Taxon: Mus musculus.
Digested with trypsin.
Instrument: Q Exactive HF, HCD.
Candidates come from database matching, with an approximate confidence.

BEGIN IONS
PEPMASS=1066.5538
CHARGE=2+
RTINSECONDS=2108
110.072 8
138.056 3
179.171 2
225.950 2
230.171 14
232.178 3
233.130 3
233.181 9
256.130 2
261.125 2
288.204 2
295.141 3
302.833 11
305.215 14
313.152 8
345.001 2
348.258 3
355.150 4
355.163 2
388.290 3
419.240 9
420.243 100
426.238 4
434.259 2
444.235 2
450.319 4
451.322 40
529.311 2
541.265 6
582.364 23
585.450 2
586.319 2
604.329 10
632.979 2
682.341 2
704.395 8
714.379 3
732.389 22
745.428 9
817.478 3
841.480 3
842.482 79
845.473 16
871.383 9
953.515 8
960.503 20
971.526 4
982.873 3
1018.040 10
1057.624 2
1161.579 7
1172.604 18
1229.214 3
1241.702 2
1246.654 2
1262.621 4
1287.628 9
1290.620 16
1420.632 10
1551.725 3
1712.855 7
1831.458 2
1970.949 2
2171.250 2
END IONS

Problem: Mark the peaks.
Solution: 451.322 (y1 +K[TMTpro]); 582.364 (y2 +M); 745.428 (y3 +Y); 842.482 (y4 +P); 971.526 (y5 +E); 1172.604 (y7 +SN); 1287.628 (y8 +D); 1712.855 (y12); 420.243 (b1 +[TMTpro]-D); 604.329 (b3 +PS); 732.389 (b4 +Q); 845.473 (b5 +I); 960.503 (b6 +D); 1161.579 (b8 +SN); 1290.620 (b9 +E); 953.515 (y5-H2O); 586.319 (b3-H2O); 714.379 (b4-H2O); 704.395 (a4); 817.478 (a5); 1262.621 (a9); 233.130 (int PY-CO); 261.125 (int PY); 295.141 (int PSQ-H2O); 313.152 (int PSQ); 426.238 (int PSQI); 541.265 (int PSQID); 305.215 (tag ion)

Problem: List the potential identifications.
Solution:
- [TMTpro]-DPSQIDSNEPYMK[TMTpro] | 0.99

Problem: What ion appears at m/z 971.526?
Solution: m/z 971.526: y5, the last 5 residues (EPYMK), charge 1+.

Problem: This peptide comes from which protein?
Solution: Eukaryotic translation initiation factor 3 subunit I (Eif3i, Q9QZD9), residues 129 to 141.

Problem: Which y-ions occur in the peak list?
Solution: y1, y2, y3, y4, y5, y7, y8 and y12.